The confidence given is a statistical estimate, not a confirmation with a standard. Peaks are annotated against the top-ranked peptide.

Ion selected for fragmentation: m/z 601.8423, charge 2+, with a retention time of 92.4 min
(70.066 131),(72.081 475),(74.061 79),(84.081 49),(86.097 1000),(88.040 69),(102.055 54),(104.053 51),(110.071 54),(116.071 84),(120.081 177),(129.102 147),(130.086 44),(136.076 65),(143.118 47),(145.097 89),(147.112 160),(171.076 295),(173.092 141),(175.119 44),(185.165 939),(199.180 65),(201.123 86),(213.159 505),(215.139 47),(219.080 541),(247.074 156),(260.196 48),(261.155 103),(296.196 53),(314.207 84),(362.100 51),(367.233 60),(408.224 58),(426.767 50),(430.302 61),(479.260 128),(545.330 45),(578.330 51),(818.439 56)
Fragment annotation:
  147.11 y1 +K
  260.20 y2 +I
  430.30 y4 +GL
  545.33 y5 +D
  818.44 y7 +SW
  213.16 b2 +LV
  314.21 b3 +T
  129.10 y1-H2O
  130.09 y1-NH3
  296.20 b3-H2O
  367.23 b4-H2O
  185.17 a2
  145.10 internal TA-CO
  173.09 internal TA
  201.12 internal VT
  72.08 immonium V
  74.06 immonium T
  84.08 immonium K-NH3
  86.10 immonium L/I
  88.04 immonium D
Assignment: LVTASWDGLIK
Estimated probability: 99%
PTMs: none
Elemental formula: C56H91N13O16
Error: -0.5 ppm
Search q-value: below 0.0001
Protein match: Pre-mRNA-processing factor 17 (CNAG_03349, J9VXY5)
Location: 602-612
Precursor neutral mass: 1201.670 Da
Stretches of unproven order: L1-V2, S5-W6, G8-L9

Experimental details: Organism(s): Cryptococcus neoformans VNI. Sample conditions: strain: clinical isolate 2807 (VNI); material: cytoplasmic protein extract of yeast cells; medium: minimal medium. The protease here was trypsin. The peptides were measured on Q Exactive HF.